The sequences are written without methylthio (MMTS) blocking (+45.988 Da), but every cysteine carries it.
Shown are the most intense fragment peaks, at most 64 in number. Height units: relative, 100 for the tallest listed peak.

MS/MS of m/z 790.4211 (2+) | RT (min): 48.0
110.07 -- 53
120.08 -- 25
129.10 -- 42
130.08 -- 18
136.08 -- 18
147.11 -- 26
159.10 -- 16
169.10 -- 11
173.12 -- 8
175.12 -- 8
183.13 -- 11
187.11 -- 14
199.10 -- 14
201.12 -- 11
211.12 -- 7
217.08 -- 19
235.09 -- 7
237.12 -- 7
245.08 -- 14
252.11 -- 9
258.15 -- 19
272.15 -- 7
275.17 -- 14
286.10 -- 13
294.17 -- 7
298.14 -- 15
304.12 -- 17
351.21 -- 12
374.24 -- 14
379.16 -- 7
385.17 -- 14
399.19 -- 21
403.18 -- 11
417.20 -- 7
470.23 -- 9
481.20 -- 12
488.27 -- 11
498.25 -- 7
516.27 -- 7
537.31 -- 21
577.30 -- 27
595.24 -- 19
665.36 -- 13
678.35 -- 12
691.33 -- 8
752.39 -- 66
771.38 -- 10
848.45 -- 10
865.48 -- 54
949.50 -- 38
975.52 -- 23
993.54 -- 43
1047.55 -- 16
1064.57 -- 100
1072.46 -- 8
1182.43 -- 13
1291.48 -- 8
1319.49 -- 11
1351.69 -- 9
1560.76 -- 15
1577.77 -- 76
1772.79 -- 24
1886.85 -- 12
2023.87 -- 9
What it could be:
#1 VSESLAQLSQYVQK (99%)
PTMs: none
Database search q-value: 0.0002
Precursor neutral mass: 1578.828 Da
Explained peaks:
147.11	y(1)
275.17	y(2)
374.24	y(3)
537.31	y(4)
665.36	y(5)
752.39	y(6)
865.48	y(7)
993.54	y(8)
1064.57	y(9)
187.11	b(2)
403.18	b(4)
516.27	b(5)
258.15	y(2)-NH3
848.45	y(7)-NH3
488.27	y(8)-H2O++
1047.55	y(9)-NH3
169.10	b(2)-H2O
298.14	b(3)-H2O
385.17	b(4)-H2O
498.25	b(5)-H2O
201.12	internal-SL
217.08	internal-SE
379.16	internal-SQY
417.20	internal-SESL
136.08	Imm-Y

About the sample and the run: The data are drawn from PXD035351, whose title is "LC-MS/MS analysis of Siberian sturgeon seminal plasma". The sample under study is from Acipenser baerii. Proteolysis: trypsin. The instrument used was Orbitrap Exploris 480.